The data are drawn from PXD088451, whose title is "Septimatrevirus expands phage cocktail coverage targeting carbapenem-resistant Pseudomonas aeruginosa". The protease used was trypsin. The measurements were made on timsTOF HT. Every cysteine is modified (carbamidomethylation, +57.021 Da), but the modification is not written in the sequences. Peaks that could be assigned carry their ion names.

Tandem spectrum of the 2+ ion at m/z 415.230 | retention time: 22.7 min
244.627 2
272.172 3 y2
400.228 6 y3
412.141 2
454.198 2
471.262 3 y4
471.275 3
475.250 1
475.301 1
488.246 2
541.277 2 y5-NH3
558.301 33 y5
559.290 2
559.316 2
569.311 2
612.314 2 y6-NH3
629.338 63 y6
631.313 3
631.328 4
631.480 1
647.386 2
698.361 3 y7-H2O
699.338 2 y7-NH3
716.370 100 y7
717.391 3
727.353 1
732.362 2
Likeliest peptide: ISASAQPR
Confidence: confident, 99%
Mods: none
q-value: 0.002
Cleavage: one end was not made by the enzyme